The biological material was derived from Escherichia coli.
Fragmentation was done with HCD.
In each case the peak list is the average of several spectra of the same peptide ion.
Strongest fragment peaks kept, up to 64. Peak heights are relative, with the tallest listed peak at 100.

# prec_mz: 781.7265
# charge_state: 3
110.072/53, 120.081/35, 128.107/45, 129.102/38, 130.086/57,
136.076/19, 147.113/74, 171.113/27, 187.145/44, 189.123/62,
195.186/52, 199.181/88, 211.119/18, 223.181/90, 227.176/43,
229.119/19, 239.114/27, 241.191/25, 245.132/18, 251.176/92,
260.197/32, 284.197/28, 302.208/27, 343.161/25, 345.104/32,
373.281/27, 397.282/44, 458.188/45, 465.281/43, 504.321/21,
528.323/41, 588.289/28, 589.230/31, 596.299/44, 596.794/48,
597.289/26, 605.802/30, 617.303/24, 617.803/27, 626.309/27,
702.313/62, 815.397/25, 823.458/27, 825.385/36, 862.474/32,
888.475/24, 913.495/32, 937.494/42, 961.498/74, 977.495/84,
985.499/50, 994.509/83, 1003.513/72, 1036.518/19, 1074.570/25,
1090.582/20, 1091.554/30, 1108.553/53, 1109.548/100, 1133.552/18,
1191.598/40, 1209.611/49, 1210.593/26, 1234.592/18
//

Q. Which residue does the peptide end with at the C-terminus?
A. Lysine, K.

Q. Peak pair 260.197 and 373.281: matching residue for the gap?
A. The spacing comes out at 113.084. That corresponds to leucine or isoleucine (L/I), residue mass 113.084.

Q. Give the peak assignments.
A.
  147.113 y1 +K
  260.197 y2 +I
  373.281 y3 +L
  187.145 y3²⁺
  862.474 y7
  227.176 b2 +II
  465.281 b4 +TH
  823.458 b7 +PNF
  937.494 b8 +N
  994.509 b9 +G
  1108.553 b10 +N
  1209.611 b11 +T
  129.102 y1-H2O
  130.086 y1-NH3
  977.495 b9-NH3
  1191.598 b11-H2O
  596.299 b11-H2O²⁺
  596.794 b11-NH3²⁺
  199.181 a2
  211.119 int. TH-CO
  229.119 int. DI
  239.114 int. TH
  343.161 int. NDI
  110.072 immonium H
  120.081 immonium F
  597.289 b11-NH3²⁺ iso1

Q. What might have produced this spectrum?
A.
  IITHPNFNGNTLD[+43.9898]NDIM[+15.9949]LIK: secure, 99%

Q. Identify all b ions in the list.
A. b2, b4, b7, b8, b9, b10 and b11.

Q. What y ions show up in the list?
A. y1, y2, y3 and y7.